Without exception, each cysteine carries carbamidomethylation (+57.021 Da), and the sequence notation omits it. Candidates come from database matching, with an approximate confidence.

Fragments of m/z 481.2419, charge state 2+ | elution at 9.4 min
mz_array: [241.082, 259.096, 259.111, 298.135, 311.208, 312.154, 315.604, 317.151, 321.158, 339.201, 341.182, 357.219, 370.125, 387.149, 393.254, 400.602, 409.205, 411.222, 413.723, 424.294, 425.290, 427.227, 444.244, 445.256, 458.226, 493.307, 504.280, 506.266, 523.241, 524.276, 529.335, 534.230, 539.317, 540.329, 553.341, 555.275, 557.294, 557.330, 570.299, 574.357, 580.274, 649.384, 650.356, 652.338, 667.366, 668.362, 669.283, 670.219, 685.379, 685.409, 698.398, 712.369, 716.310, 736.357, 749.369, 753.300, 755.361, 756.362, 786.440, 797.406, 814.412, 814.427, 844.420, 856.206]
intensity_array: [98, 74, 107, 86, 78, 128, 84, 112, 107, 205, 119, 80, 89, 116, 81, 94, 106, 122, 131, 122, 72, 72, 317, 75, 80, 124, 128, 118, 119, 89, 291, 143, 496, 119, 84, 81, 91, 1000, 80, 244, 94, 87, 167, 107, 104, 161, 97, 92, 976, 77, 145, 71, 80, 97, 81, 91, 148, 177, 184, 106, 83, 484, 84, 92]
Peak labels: 357.219 = b3; 444.244 = b4; 557.330 = b5; 685.379 = b6; 814.427 = b7; 259.096 = y2-H2O; 387.149 = y3-H2O; 716.310 = y6-H2O; 339.201 = b3-H2O; 427.227 = b4-NH3; 539.317 = b5-H2O; 667.366 = b6-H2O; 668.362 = b6-NH3; 797.406 = b7-NH3; 529.335 = a5; 458.226 = internal ESLQ
Candidate: KVESLQEE (0.95)
Mods: none; Elemental formula: C40H68N10O17; Intensity explained: 47%; Protein: Vimentin (VIM, P08670); Termini: one end was not made by the enzyme; Stretches of unproven order: K1-E3

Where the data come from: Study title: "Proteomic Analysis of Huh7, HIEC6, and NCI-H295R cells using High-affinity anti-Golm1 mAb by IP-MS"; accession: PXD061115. Sample from Homo sapiens. Protease for the digest: trypsin. The measurements were made on Bruker Daltonics timsTOF series.